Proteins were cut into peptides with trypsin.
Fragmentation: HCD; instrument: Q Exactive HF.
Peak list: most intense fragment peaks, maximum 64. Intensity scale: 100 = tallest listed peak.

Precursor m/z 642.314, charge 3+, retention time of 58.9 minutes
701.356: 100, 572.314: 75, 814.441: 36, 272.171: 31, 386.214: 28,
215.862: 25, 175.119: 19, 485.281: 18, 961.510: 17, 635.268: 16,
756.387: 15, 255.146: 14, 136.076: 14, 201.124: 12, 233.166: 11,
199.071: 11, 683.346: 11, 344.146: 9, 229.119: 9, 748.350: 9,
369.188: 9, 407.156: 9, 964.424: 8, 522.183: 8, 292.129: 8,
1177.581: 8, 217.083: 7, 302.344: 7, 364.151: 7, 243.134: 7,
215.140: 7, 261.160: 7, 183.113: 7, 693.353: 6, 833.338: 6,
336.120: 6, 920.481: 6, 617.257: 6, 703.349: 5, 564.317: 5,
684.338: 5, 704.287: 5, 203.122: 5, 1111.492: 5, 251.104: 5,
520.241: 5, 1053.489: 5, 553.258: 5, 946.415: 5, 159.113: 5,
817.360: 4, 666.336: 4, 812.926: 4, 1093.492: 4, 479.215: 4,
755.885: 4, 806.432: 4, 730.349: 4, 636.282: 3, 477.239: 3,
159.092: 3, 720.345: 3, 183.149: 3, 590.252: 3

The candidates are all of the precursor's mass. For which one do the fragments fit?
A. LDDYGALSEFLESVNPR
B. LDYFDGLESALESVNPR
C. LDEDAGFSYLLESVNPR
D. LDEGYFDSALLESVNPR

A = LDDYGALSEFLESVNPR. Matching the b and y ions to the spectrum gives 15 for A, 9 for B, 9 for C and 10 for D.

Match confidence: 0.99
What each peak is: imm Y 136.076, y1 175.119, int SE-H2O 199.071, a2 201.124, int LE-CO 215.140, int SE 217.083, b2 229.119, int FL-CO 233.166, int LE 243.134, y2-NH3 255.146, int FL 261.160, y2 272.171, int YGA 292.129, int DYG 336.120, b3 344.146, int SEF 364.151, y3-NH3 369.188, y3 386.214, int DYGA 407.156, y4 485.281, y5 572.314, b6-H2O 617.257, b6 635.268, y6-H2O 683.346, y6 701.356, b7 748.350, y7 814.441, b9-H2O 946.415, y8 961.510, b9 964.424, b10-H2O 1093.492, b10 1111.492, y10 1177.581